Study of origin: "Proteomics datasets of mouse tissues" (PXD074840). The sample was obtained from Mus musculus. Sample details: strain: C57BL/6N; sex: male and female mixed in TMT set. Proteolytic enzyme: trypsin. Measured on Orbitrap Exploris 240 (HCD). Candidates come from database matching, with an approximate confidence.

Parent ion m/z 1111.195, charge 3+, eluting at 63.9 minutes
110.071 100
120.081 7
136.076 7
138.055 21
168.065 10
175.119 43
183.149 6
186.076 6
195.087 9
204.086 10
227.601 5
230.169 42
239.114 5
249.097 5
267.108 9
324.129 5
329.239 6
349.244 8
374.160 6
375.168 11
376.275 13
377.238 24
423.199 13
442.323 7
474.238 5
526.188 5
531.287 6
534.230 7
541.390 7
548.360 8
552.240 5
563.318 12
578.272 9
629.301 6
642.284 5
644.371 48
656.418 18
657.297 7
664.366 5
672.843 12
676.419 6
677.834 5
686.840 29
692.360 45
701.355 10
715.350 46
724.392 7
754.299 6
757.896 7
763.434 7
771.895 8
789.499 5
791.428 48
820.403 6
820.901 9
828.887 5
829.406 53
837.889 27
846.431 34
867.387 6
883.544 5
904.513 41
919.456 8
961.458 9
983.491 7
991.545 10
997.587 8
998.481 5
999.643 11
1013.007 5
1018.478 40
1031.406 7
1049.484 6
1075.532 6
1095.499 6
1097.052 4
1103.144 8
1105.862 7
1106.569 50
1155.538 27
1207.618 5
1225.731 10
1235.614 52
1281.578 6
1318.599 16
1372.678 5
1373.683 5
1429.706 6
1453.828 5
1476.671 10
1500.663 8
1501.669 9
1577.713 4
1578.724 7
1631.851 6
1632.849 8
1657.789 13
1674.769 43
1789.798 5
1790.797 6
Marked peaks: 110.07 (imm. H); 120.08 (imm. F); 136.08 (imm. Y); 175.12 (y_1); 195.09 (internal HG); 230.17 (intact tag); 239.11 (internal EH-28); 249.10 (internal EH-18); 267.11 (internal EH); 324.13 (internal EHG); 349.24 (a_1); 377.24 (b_1); 423.20 (internal HGID); 531.29 (y_4); 563.32 (b_2); 578.27 (y_10^2); 644.37 (y_5); 657.30 (internal PTGTYH); 664.37 (a_3); 677.83 (b_9-18^2); 686.84 (b_9^2); 692.36 (b_3); 715.35 (b_10^2); 763.43 (a_4); 771.90 (b_11^2); 791.43 (b_4); 820.40 (b_12-18^2); 820.90 (b_12-18^2 M+1); 828.89 (y_15-18^2); 829.41 (b_12^2); 837.89 (y_15^2); 846.43 (y_7); 904.51 (b_5); 919.46 (b_14-18^2); 961.46 (y_8); 991.55 (b_6); 998.48 (b_16-18^2); 1018.48 (y_9); 1106.57 (b_7); 1155.54 (y_10); 1207.62 (a_8); 1235.61 (b_8); 1318.60 (y_11); 1372.68 (b_9); 1373.68 (b_9 M+1); 1429.71 (b_10); 1476.67 (y_13); 1577.71 (y_14); 1578.72 (y_14 M+1); 1674.77 (y_15); 1789.80 (y_16); 1790.80 (y_16 M+1)
ID: [TMT6plex]-FWEVISDEHGIDPTGTYHGDSDLQLDR (confident, 99%)
Mods: a TMT 6/10/11-plex tag on the N-terminus | Chemical formula: C144[13C]4H216N37[15N]O50 | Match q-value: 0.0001 | Protein's organism: Mus musculus